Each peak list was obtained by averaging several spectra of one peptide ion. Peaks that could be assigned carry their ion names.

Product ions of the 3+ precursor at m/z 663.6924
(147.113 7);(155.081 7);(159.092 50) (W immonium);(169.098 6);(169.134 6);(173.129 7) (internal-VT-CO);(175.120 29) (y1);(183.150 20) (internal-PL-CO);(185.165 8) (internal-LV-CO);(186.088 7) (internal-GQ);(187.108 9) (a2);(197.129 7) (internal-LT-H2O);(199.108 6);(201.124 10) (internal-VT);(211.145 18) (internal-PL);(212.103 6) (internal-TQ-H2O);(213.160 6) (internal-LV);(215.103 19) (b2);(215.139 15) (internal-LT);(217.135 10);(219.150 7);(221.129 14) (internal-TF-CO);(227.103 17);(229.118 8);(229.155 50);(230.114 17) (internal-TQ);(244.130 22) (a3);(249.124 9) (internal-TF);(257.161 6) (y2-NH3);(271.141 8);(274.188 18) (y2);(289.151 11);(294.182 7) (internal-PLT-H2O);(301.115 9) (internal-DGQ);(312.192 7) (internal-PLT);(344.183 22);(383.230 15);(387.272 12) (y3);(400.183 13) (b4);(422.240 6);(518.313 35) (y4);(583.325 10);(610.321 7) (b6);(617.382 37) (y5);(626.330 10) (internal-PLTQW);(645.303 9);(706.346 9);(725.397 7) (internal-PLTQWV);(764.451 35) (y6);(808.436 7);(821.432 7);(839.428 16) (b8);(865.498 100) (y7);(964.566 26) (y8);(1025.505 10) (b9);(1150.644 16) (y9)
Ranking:
- VDGQPLTQWVTFVMLVR (firm, 99%)
From protein: Regulator of sigma-E protease RseP (rseP, P0AEH1)
Residues: 249-265
Organism: Escherichia coli
Stretches of unproven order: V1-D2, G3-Q4, P5-L6, T7-Q8

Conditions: Sample organism: Escherichia coli. Precursors were fragmented using HCD.